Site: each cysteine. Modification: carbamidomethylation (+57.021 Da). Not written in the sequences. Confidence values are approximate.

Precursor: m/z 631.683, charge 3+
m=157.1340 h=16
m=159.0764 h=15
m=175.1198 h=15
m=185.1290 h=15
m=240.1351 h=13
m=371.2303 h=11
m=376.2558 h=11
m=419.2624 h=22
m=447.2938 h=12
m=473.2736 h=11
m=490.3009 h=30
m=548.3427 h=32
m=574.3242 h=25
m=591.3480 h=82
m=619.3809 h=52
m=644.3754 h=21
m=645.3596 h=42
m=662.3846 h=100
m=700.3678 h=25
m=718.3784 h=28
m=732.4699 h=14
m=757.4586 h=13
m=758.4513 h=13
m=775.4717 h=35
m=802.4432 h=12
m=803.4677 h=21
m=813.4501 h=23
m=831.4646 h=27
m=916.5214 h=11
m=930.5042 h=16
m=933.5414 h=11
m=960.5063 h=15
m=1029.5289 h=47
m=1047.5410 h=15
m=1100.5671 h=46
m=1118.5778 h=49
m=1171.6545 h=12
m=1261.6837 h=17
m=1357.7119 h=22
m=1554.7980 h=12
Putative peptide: EKIFEALESALATATK(carb)K
Confidence in the match: 90%
Chemical formula: C84H141N21O28; Calculated mass: 1892.0255 Da; Measured neutral mass: 1892.027 Da; Residues whose order the peaks leave open: E1-I3, F4-A6, T15-K17
Peak labels: [(157.1340, "int. AL-CO"), (159.0764, "int. SA"), (185.1290, "int. AL"), (240.1351, "b2-H2O"), (371.2303, "b3"), (419.2624, "y3"), (473.2736, "y4-NH3"), (490.3009, "y4"), (574.3242, "y5-NH3"), (591.3480, "y5"), (644.3754, "y6-H2O"), (645.3596, "y6-NH3"), (662.3846, "y6"), (700.3678, "b6-H2O"), (718.3784, "b6"), (757.4586, "y7-H2O"), (775.4717, "y7"), (803.4677, "a7"), (813.4501, "b7-H2O"), (831.4646, "b7"), (916.5214, "y9-NH3"), (933.5414, "y9"), (960.5063, "b8"), (1029.5289, "b9-H2O"), (1047.5410, "b9"), (1100.5671, "b10-H2O"), (1118.5778, "b10")]

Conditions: Material from Enterobacter cloacae was analysed. Recorded for this sample: strain: ATCC 23355; material: cell lysate; extract: streptavidin enrichment of click-labelled proteins. The protein sample was treated with trypsin for digestion. The instrument in this experiment was Q Exactive Plus. Fragment peaks have been charge-reduced to 1+ wherever their charge could be determined.